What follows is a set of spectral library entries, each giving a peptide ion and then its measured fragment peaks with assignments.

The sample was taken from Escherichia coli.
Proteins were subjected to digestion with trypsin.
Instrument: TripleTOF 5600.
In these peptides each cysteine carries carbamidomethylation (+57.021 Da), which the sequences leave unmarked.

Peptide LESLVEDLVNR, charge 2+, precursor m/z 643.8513
173.131	59	?
175.116	87	y1
201.098	58	?
215.139	350	a2
217.084	87	internal-ES
243.134	350	b2
272.138	87	y2-NH3
289.162	87	y2
300.191	58	internal-SLV
312.158	146	b3-H2O
330.168	350	b3
332.172	66	?
388.224	66	y3
397.240	124	?
411.232	96	?
415.254	58	?
425.245	146	b4-H2O
429.241	117	?
443.266	124	?
484.194	87	?
501.331	350	?
514.326	66	a5
542.322	87	b5
594.227	87	?
616.343	320	y5
634.843	118	precursor-H2O²⁺
727.392	58	?
745.380	999	y6
745.424	204	?
756.408	59	?
760.455	66	?
772.382	66	?
786.412	58	?
808.416	58	?
844.451	325	y7
844.477	320	?
899.495	58	?
918.573	59	?
957.522	291	y8
957.577	95	?
971.477	59	?
998.539	58	b9
1026.575	117	y9-H2O
1044.536	302	?
1044.558	466	y9
1044.586	795	?
1044.613	291	?
1082.026	58	?
1155.575	58	?
1173.614	220	y10
Posterior probability: 99%

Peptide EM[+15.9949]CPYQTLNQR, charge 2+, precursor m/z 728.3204
136.074	159	immonium Y
178.048	159	?
195.076	238	?
196.059	180	?
233.130	318	?
277.087	159	b2
330.061	180	?
383.193	159	?
389.177	477	?
391.114	159	?
417.219	159	y3
419.113	500	b3-H2O
437.120	159	b3
510.270	238	y8²⁺
530.298	159	y4
615.234	159	?
631.364	999	y5
638.251	202	?
710.302	159	?
759.408	397	y6
807.275	240	b6-H2O
890.345	180	?
922.472	159	y7
1001.509	159	?
1001.514	159	y8-H2O
1002.493	397	y8-NH3
1019.502	477	?
1019.515	715	?
1019.532	794	y8
1019.548	635	?
1179.553	478	y9
Posterior probability: 99%

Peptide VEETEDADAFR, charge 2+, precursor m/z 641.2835
136.058	214	?
152.053	214	?
175.119	143	y1
201.119	714	?
229.114	642	b2
301.120	144	?
306.042	143	?
330.069	215	?
331.065	144	?
358.168	357	?
360.142	214	internal-EET
393.225	215	y3
508.254	214	y4
552.244	143	?
568.187	162	?
579.286	642	y5
619.296	215	?
622.057	143	?
694.297	714	?
694.326	714	y6
746.333	143	?
778.357	214	?
789.359	162	?
823.353	785	y7
823.401	163	?
921.514	162	?
924.368	285	?
924.426	785	?
1035.432	143	y9-H2O
1053.436	999	y9
1053.462	571	?
1053.485	428	?
1149.756	144	?
1164.512	449	?
1182.518	285	?
Posterior probability: 99%

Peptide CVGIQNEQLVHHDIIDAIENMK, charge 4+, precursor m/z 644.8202
86.094	220	immonium L/I
101.070	110	immonium Q
110.072	173	immonium H
120.078	138	?
129.100	111	?
171.105	111	?
187.090	110	?
215.085	138	?
232.108	976	a2
243.094	110	?
244.094	166	internal-NE
260.104	551	b2
278.147	110	?
317.128	330	b3
366.173	165	?
372.134	110	?
385.194	145	?
392.197	248	y3
402.227	200	?
413.209	91	?
429.168	97	?
447.238	138	?
486.205	110	?
489.229	111	?
503.225	193	y4-H2O
520.257	110	?
521.239	358	y4
542.259	118	?
558.273	110	b5
570.284	110	?
584.315	110	?
599.295	153	?
618.289	125	?
634.320	165	y5
636.824	110	?
640.834	135	?
649.840	173	?
672.306	110	b6
699.299	118	?
705.356	421	y6
713.340	194	?
714.352	100	?
718.855	138	?
729.424	118	?
731.337	110	?
757.359	138	b13-NH3²⁺
765.860	153	b13²⁺
768.391	193	?
820.374	428	y7
820.411	999	?
822.918	118	?
824.389	118	?
872.482	118	?
879.948	138	y15-NH3²⁺
880.435	165	?
880.939	228	?
888.980	111	?
933.457	303	y8
936.488	90	?
943.477	145	?
972.485	165	?
1009.492	146	?
1065.529	166	y18-NH3²⁺
1084.474	110	?
1086.515	83	?
1101.485	83	?
1112.537	110	?
1161.591	248	y10
1288.616	551	?
1289.602	55	?
1298.559	56	?
1298.659	255	y11
1323.673	55	?
1485.632	55	?
1626.768	111	b14-NH3
1871.934	110	b16
2317.175	386	y20
Posterior probability: 99%